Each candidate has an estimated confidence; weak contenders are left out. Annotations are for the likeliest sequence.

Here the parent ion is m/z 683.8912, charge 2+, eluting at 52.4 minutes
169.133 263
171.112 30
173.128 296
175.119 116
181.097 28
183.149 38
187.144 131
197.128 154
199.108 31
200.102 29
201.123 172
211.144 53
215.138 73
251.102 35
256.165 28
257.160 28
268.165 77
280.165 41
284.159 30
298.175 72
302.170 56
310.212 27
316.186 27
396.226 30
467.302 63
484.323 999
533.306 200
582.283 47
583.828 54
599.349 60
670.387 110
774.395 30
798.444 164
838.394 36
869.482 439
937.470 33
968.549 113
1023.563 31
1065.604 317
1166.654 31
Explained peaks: [(169.133, "internal-PV-CO"), (171.112, "internal-VA"), (173.128, "a2+"), (175.119, "y1+"), (181.097, "internal-TP-H2O"), (183.149, "internal-PL-CO"), (187.144, "internal-LT-CO"), (197.128, "internal-PV"), (199.108, "internal-TP"), (200.102, "internal-AQ"), (201.123, "b2+"), (211.144, "internal-PL"), (215.138, "internal-LT"), (257.160, "y2-NH3+"), (268.165, "internal-PVA"), (280.165, "internal-TPV-H2O"), (284.159, "b3-H2O+"), (298.175, "internal-TPV"), (302.170, "b3+"), (310.212, "internal-PLV"), (396.226, "internal-PVAQ"), (467.302, "y4-NH3+"), (484.323, "y4+"), (533.306, "y10++"), (582.283, "internal-PVAQAD"), (583.828, "y11++"), (599.349, "y5+"), (670.387, "y6+"), (798.444, "y7+"), (869.482, "y8+"), (968.549, "y9+"), (1065.604, "y10+"), (1166.654, "y11+")]
Call: SLTPVAQADPLVR
P(correct): 99%
Also possible: none
Modifications: none
Formula: C60H103N17O19
Theoretical neutral mass: 1365.7616 Da
Mass error: +4.6 ppm
Intensity explained: 95%
Backbone bonds with an ion: 9 of 12
Protein's organism: Homo sapiens

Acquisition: Origin (species): Homo sapiens. Experimental condition: strain: HEK-293; material: cells; method: Q Exactive shotgun LC-MS/MS. These are HCD spectra.